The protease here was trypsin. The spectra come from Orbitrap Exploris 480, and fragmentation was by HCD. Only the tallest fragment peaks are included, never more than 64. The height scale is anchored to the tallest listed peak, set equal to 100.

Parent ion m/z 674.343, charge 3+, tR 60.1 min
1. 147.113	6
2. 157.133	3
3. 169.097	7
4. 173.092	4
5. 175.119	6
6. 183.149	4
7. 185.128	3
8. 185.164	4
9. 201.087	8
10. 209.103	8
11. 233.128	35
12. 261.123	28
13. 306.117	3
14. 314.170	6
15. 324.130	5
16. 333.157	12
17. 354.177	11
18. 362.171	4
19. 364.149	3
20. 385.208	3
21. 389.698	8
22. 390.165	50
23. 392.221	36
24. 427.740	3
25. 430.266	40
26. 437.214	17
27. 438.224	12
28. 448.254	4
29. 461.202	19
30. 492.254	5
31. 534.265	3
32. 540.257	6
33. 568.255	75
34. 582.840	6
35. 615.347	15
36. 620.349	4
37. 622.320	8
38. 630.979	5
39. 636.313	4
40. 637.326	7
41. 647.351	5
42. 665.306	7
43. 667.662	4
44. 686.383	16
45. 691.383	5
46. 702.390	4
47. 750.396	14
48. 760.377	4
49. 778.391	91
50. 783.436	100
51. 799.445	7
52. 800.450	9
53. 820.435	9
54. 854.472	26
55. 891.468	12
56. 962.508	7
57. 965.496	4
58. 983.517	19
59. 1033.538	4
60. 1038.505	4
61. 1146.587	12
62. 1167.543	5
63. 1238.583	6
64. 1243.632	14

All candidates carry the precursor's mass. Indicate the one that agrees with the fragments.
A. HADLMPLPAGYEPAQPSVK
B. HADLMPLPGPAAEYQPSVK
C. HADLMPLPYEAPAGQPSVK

C
Count of matched b and y ions: 14 for A, 14 for B and 24 for C.

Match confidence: confident
Ion assignments: y1+ at 147.113; int AP at 169.097; int EA-CO at 173.092; int EA at 201.087; b2+ at 209.103; int PY-CO at 233.128; int PY at 261.123; b3-H2O+ at 306.117; b3+ at 324.130; b6++ at 333.157; int PAGQ at 354.177; int YEA at 364.149; b7++ at 389.698; int PYE at 390.165; y8++ at 392.221; y9++ at 427.740; y4+ at 430.266; b4+ at 437.214; b8++ at 438.224; int PYEA at 461.202; a5+ at 540.257; b5+ at 568.255; y6+ at 615.347; y12++ at 622.320; b6+ at 665.306; y7+ at 686.383; a7+ at 750.396; b7-H2O+ at 760.377; b7+ at 778.391; y8+ at 783.436; y9+ at 854.472; y10-H2O+ at 965.496; y10+ at 983.517; b9+ at 1038.505; y11+ at 1146.587; b10+ at 1167.543; b11+ at 1238.583; y12+ at 1243.632